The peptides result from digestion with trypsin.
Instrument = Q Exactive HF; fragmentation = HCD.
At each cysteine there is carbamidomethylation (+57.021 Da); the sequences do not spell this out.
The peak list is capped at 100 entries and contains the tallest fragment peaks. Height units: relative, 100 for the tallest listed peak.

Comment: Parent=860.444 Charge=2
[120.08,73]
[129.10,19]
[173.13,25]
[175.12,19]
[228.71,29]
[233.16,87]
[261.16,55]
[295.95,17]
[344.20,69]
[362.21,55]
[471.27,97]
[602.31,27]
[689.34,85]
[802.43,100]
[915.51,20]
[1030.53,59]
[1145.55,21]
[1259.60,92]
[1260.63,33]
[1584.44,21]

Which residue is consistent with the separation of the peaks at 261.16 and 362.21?
Gap of 101.05 observed, consistent with residue mass 101.05 for threonine (T).

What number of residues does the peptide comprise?
The peptide has 15 residues.

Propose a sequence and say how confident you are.
FLTVNDDILSMPQAR
Confidence: almost certain

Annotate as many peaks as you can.
y1 175.12; y4 471.27; y5 602.31; y6 689.34; y7 802.43; y8 915.51; y9 1030.53; y10 1145.55; y11 1259.60; b2 261.16; b3 362.21; b3-H2O 344.20; a2 233.16; F immonium 120.08